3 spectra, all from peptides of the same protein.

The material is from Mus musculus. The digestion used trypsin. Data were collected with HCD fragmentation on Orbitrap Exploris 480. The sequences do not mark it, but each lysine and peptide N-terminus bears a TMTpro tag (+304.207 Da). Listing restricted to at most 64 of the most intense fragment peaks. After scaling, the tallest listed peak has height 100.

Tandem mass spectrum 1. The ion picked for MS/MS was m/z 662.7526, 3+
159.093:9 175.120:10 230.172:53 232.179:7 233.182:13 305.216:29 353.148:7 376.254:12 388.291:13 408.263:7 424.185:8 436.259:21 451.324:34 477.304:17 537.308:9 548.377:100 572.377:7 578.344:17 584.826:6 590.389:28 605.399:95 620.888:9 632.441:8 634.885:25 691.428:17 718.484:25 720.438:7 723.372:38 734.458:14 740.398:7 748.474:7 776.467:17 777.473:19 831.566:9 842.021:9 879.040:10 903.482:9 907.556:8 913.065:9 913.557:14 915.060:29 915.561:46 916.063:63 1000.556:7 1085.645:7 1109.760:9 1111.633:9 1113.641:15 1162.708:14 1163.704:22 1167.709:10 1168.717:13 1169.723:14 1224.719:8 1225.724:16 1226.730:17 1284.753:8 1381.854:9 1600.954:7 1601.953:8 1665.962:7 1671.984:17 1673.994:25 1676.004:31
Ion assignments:
451.324	y1 +K
548.377	y2 +P
605.399	y3 +G
718.484	y4 +I
831.566	y5 +L
632.441	y6^2 +K
436.259	b1 +M
537.308	b2 +T
723.372	b4 +AD
578.344	b5^2 +K
634.885	b6^2 +L
1381.854	b7 +I
691.428	b7^2
408.263	a1
305.216	intact tag
Sequence: MTADKLIGPK
Certainty: confident

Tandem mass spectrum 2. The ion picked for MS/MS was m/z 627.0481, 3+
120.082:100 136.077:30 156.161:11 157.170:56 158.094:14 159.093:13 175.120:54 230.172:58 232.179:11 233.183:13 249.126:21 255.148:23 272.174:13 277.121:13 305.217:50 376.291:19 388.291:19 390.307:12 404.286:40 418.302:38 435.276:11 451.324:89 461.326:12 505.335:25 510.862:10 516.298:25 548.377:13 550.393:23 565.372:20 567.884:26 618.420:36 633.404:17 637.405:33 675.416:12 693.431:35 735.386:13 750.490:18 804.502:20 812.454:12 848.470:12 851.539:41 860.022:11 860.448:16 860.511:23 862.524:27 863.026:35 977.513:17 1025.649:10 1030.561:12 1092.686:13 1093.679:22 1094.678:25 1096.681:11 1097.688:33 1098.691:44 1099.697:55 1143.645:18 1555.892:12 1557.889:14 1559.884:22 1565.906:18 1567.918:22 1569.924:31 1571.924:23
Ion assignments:
451.324	y1 +K
550.393	y2 +V
418.302	b1 +L
565.372	b2 +F
693.431	b3 +Q
675.416	b3-H2O
390.307	a1
120.082	immonium F
305.217	intact tag
Sequence: LFQHPSMAIVK
Certainty: confident

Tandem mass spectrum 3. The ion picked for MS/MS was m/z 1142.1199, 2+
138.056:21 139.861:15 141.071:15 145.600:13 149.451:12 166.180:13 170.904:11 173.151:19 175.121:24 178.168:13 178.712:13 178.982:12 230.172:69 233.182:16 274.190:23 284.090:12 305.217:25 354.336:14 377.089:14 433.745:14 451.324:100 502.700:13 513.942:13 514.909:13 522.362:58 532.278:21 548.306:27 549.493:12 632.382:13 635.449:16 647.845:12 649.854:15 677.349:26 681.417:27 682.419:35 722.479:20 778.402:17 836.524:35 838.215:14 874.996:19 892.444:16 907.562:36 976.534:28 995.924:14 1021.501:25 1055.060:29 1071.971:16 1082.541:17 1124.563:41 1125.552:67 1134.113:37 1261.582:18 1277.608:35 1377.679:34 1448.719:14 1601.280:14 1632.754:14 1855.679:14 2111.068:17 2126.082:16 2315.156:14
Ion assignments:
451.324	y1 +K
522.362	y2 +A
635.449	y3 +L
722.479	y4 +S
836.524	y5 +N
907.562	y6 +A
548.306	b2 +NE
677.349	b3 +E
778.402	b4 +T
892.444	b5 +N
1277.608	b8 +QQE
305.217	intact tag
Sequence: NEETNQQEVANSLAK
Certainty: confident

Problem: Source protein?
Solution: DnaJ heat shock protein family (Hsp40) member C13 (Dnajc13, D4AFX7).